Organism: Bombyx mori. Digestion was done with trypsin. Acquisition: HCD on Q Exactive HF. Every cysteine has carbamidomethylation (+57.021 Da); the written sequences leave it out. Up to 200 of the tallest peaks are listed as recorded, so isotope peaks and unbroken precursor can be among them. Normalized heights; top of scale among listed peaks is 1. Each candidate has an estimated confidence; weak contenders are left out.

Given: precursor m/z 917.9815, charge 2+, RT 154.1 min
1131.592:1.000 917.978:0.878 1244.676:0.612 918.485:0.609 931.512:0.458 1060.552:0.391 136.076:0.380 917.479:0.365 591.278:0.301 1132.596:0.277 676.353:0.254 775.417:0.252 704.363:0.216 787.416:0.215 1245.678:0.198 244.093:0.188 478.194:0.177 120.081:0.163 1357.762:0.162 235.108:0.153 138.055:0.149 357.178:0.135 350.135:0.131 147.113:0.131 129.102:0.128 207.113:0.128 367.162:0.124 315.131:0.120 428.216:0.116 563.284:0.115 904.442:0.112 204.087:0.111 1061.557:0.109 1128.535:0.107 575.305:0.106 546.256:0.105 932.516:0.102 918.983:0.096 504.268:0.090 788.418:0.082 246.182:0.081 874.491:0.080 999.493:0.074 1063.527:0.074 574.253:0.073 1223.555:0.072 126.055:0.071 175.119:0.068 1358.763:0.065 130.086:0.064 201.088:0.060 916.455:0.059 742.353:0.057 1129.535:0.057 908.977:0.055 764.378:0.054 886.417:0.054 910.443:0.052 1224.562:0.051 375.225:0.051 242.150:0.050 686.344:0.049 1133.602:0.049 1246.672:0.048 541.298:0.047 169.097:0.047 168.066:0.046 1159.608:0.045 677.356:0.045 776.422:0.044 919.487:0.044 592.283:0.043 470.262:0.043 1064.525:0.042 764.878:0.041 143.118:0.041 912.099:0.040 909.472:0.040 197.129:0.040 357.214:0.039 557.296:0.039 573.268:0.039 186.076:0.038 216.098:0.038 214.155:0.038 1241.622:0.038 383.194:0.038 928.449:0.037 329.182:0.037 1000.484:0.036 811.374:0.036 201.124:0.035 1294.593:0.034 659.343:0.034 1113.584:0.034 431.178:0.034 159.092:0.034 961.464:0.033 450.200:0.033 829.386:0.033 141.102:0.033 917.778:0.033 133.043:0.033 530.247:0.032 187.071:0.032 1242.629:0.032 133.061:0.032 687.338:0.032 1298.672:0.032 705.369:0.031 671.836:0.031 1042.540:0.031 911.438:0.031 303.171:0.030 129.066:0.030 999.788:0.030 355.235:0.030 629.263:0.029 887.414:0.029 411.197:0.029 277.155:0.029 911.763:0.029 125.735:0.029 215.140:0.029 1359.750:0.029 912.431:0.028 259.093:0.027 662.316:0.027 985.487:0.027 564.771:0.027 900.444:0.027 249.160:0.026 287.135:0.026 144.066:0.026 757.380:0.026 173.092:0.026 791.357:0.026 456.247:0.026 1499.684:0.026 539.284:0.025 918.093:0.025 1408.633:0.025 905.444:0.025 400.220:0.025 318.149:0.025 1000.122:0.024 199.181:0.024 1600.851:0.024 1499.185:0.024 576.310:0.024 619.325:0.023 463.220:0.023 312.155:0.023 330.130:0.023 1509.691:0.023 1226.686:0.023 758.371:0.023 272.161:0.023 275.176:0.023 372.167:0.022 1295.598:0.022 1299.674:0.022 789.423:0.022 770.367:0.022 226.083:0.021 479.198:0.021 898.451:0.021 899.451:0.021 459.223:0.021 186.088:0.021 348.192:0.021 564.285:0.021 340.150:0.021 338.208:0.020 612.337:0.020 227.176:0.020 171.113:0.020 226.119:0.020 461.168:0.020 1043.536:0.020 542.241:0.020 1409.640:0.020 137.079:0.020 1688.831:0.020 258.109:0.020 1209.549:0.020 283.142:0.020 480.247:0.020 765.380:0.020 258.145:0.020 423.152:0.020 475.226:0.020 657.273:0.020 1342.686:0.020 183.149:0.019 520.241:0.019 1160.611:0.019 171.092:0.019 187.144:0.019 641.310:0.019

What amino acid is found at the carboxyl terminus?
K = lysine.

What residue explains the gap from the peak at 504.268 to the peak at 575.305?
The peaks are 71.037 apart, matching alanine (A) with residue mass 71.037.

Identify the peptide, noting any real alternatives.
YADQLIAEGVVTAEEVK (0.99)

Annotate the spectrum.
129.102 (y1-18) | 130.086 (y1-17) | 136.076 (immonium Y) | 137.079 (immonium Y isotope) | 147.113 (y1) | 173.092 (TA internal) | 187.071 (AD internal) | 199.181 (LI-28 internal) | 201.088 (AE internal) | 201.124 (VT internal) | 207.113 (a2) | 214.155 (QL-28 internal) | 216.098 (DQ-28 internal) | 227.176 (LI internal) | 235.108 (b2) | 242.150 (QL internal) | 244.093 (DQ internal) | 246.182 (y2) | 258.109 (AEG internal) | 259.093 (EE internal) | 272.161 (VTA internal) | 315.131 (ADQ internal) | 330.130 (AEE internal) | 350.135 (b3) | 355.235 (QLI internal) | 357.178 (DQL internal) | 357.214 (y3-18) | 375.225 (y3) | 428.216 (ADQL internal) | 431.178 (TAEE internal) | 450.200 (a4) | 461.168 (b4-17) | 470.262 (DQLI internal) | 478.194 (b4) | 479.198 (b4 isotope) | 504.268 (y4) | 557.296 (y5-18) | 563.284 (a5) | 564.285 (a5 isotope) | 573.268 (b5-18) | 574.253 (b5-17) | 575.305 (y5) | 576.310 (y5 isotope) | 591.278 (b5) | 592.283 (b5 isotope) | 676.353 (y6) | 677.356 (y6 isotope) | 687.338 (b6-17) | 704.363 (b6) | 705.369 (b6 isotope) | 758.371 (b7-17) | 775.417 (y7) | 776.422 (y7 isotope) | 874.491 (y8) | 904.442 (b8) | 905.444 (b8 isotope) | 908.977 (precursor-18^2+) | 909.472 (precursor-18^2+ isotope) | 917.978 (precursor^2+) | 918.485 (precursor^2+ isotope) | 918.983 (precursor^2+ 2nd isotope) | 919.487 (precursor^2+ 3rd isotope) | 931.512 (y9) | 932.516 (y9 isotope) | 961.464 (b9) | 1113.584 (y11-18) | 1131.592 (y11) | 1132.596 (y11 isotope) | 1133.602 (y11 2nd isotope) | 1159.608 (b11) | 1160.611 (b11 isotope) | 1244.676 (y12) | 1245.678 (y12 isotope) | 1246.672 (y12 2nd isotope) | 1357.762 (y13) | 1358.763 (y13 isotope) | 1600.851 (y15) | 1688.831 (b16)

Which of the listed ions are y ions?
y1, y2, y3, y4, y5, y6, y7, y8, y9, y11, y12, y13 and y15.

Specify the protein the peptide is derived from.
2-oxoglutarate dehydrogenase complex component E1 (A0A8R2R8L1), residues 552 to 568 (not unique: other genes encoding it, 4).

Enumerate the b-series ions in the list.
b2, b3, b4, b5, b6, b8, b9, b11 and b16.

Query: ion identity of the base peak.
For m/z 1131.592, the assignment is y11: the last 11 residues (AEGVVTAEEVK), charge 1+.